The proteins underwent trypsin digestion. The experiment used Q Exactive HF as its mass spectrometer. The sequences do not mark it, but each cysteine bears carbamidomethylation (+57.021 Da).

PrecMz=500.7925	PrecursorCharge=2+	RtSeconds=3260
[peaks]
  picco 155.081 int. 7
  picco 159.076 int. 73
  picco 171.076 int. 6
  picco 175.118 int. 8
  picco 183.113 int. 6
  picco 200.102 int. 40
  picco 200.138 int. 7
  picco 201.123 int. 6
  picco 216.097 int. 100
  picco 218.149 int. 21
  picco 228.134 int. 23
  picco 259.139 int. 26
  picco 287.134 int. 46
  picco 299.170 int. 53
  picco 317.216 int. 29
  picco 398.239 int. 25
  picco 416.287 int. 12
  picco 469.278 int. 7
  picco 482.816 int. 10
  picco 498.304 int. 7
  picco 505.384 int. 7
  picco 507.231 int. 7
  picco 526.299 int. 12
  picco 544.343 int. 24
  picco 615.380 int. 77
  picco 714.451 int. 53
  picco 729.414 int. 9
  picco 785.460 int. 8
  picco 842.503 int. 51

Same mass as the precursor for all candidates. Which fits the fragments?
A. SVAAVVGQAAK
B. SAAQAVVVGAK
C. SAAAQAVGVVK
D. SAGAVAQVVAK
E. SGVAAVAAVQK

Answer: D

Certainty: very strong, 99%
Labelled peaks: b3 216.097 | y6 615.380 | b2 159.076 | y7 714.451 | VAQ internal 299.170 | y9 842.503 | b4 287.134 | AQ internal 200.102 | y3 317.216 | a4 259.139 | VAQV internal 398.239 | y5 544.343 | QV internal 228.134 | y2 218.149 | y4 416.287 | y2-H2O 200.138 | y2-NH3 201.123